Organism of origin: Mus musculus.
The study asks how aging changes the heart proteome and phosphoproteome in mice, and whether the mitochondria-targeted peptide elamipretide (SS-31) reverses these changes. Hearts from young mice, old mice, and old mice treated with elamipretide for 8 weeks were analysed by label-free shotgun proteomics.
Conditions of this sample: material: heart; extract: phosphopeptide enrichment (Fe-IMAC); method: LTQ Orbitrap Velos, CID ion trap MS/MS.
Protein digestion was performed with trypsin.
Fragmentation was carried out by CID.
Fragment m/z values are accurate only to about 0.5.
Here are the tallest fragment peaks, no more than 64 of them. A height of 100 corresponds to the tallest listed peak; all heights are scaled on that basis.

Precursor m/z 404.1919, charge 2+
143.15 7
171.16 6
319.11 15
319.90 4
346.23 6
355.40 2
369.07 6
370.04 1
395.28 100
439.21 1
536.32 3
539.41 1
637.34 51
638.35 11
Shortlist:
  AVTS[+79.9663]PPR, probability 0.85
  AVT[+79.9663]SPPR, probability 0.10
The site of the modification is ambiguous.
Precursor mass error: +0.6 ppm | Matched intensity: 84% | Backbone bonds with an ion: 2 of 6 | Source protein: Titin (Ttn, A2ASS6) | Taxon: Mus musculus | Precursor neutral mass: 806.369 Da | Order taken from the database: A1-V2, T3-S4, P5-R7
Ions assigned (first sequence): 143.15 a2, 171.16 b2, 319.11 y5^2, 395.28 p-H2O^2, 439.21 b4, 539.41 y5-H3PO4, 637.34 y5